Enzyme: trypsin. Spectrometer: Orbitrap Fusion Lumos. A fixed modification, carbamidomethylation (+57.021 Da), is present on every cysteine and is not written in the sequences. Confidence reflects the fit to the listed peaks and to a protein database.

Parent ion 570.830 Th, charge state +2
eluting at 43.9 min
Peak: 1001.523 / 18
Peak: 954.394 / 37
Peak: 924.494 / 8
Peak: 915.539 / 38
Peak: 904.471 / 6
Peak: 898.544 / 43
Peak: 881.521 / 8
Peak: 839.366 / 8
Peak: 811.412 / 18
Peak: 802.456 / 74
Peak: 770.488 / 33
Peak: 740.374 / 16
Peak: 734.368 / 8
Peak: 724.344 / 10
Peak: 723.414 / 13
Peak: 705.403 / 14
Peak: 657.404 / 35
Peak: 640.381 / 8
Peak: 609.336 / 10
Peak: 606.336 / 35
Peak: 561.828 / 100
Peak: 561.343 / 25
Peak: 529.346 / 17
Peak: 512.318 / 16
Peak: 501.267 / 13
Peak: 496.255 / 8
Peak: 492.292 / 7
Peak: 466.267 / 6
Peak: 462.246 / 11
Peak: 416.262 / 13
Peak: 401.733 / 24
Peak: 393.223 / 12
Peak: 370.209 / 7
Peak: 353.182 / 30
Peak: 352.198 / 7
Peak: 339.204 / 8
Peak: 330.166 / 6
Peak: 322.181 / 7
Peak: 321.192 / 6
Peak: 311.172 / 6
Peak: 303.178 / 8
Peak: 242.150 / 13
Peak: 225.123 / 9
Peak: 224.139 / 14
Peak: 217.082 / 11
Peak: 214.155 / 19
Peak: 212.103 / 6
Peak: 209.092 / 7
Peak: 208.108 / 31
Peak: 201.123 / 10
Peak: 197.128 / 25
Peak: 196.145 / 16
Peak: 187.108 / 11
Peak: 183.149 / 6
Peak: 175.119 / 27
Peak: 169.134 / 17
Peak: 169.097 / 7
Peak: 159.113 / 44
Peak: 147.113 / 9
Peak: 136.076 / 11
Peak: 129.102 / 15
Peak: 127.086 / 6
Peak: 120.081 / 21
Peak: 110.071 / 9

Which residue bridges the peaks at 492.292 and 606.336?
They sit 114.044 apart, and that matches asparagine (N) (residue mass 114.043).

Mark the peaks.
imm(F) at 120.081; y1 at 175.119; b2-H2O at 208.108; b2-NH3 at 209.092; int(PVN) at 311.172; b3-H2O at 321.192; b3 at 339.204; y3 at 393.223; y7 2+ at 401.733; y4 at 492.292; precursor-H2O 2+ at 561.828; y5 at 606.336; y6 at 705.403; y7 at 802.456; y8 at 915.539

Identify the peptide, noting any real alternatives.
QPLPVNVAFR (confidence 0.99)
Probable co-eluting peptide: TDLAMLYASR (2+), giving b2 at 217.082; b3 at 330.166; y4 at 496.255; y5 at 609.336; y6 at 740.374; y7 at 811.412; y8 at 924.494